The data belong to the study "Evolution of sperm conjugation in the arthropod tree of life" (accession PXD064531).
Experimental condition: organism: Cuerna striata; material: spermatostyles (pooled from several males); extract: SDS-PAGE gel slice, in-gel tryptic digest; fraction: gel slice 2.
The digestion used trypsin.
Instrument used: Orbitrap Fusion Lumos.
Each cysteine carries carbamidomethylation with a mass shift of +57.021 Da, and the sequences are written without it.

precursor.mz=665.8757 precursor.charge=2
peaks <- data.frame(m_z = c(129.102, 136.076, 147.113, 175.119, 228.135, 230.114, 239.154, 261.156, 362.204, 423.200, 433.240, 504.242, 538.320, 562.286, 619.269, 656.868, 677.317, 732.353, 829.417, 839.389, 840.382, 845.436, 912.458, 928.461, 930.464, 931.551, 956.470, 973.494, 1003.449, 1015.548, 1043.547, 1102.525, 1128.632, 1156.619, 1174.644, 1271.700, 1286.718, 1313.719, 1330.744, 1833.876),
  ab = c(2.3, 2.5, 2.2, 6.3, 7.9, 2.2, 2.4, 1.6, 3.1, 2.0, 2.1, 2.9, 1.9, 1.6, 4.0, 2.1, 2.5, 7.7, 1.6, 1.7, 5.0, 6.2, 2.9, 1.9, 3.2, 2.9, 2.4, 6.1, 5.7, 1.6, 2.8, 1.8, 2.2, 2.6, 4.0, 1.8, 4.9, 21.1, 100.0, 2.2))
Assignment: RNESLTQTLLR
How sure: 0.90
Modified residues: none; Calculated mass: 1329.7365 Da; Error: +0.3 ppm; Cleavages seen: 6 of 10; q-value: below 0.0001; From protein: Coiled-coil domain-containing protein 40 (g.30339, A0A1B6F188); Order not fixed by the main ion series: N2-E3, S4-Q7
Peaks accounted for:
175.119,y1
931.551,y8
1174.644,y10
829.417,b7
930.464,b8
1043.547,b9
912.458,b8-18
1015.548,a9
656.868,precursor-18^2+
1330.744,precursor
Further peaks fit a co-eluting peptide: INVYYNEATGGK, 2+, precursor 664.83. Ions: y1 147.113, b2 228.135, y3 261.156, y4 362.204, y5 433.240, y6 562.286, y8 839.389